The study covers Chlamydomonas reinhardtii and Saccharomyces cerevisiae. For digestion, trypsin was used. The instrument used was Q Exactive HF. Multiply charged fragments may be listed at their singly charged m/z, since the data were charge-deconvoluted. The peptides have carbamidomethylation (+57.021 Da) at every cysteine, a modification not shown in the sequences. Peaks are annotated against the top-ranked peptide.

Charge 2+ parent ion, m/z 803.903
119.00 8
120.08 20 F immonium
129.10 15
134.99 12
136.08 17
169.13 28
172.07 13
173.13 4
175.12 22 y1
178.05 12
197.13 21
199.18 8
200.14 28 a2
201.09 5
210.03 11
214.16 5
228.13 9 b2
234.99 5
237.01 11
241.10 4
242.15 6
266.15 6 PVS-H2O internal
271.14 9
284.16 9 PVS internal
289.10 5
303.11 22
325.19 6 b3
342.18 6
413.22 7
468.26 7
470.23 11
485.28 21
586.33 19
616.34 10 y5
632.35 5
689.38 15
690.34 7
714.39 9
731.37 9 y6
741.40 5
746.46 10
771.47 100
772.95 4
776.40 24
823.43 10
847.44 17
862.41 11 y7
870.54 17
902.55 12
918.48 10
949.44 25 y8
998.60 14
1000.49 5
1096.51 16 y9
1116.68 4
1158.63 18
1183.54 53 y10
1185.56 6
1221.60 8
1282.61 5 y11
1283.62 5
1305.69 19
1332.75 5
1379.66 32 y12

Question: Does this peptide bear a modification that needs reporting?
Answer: No.

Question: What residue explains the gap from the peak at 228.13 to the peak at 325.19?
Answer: Peak-to-peak difference 97.06; matches proline (P), residue mass 97.05.

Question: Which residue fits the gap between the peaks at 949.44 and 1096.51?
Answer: Taking the difference yields 147.07, in agreement with phenylalanine (F), residue mass 147.07.

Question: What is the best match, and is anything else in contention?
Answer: NLPVSFSMDEIQAR (90%)

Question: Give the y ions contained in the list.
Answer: y1, y5, y6, y7, y8, y9, y10, y11 and y12.